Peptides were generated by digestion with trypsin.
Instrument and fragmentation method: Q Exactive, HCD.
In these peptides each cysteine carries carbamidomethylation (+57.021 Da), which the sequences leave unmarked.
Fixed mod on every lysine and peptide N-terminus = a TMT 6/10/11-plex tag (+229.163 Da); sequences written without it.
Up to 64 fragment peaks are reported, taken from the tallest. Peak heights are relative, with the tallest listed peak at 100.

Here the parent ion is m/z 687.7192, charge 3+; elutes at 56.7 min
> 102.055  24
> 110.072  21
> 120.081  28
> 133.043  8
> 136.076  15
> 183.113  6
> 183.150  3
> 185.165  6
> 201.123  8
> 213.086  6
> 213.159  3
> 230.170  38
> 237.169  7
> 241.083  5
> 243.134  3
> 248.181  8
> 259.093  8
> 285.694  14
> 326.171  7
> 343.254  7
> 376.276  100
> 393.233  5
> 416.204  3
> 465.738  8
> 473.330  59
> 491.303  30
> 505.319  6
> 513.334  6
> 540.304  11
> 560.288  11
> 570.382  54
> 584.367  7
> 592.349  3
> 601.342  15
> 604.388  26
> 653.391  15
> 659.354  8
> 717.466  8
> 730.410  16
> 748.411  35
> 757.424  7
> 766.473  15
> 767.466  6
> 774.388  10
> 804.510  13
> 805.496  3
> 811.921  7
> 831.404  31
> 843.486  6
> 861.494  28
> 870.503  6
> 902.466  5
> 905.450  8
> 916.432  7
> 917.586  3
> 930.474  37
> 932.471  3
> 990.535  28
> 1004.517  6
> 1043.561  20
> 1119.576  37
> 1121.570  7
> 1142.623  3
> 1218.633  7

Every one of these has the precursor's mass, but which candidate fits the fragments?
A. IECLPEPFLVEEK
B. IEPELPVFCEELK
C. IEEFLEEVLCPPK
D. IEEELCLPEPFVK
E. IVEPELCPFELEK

The answer is IEEFLEEVLCPPK, option C. b and y ions matched: 3 for A, 2 for B, 14 for C, 3 for D and 3 for E.

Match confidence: near certain
Peaks accounted for:
immonium E: 102.055
immonium F: 120.081
immonium C(cam): 133.043
VL-CO internal: 185.165
VL internal: 213.159
tag ion: 230.170
y2^2+: 237.169
EE-H2O internal: 241.083
LE internal: 243.134
EE internal: 259.093
y3^2+: 285.694
b1: 343.254
y1: 376.276
y2: 473.330
y3: 570.382
b3: 601.342
y4: 730.410
b4: 748.411
y5: 843.486
b5: 861.494
b6: 990.535
b7: 1119.576
b8: 1218.633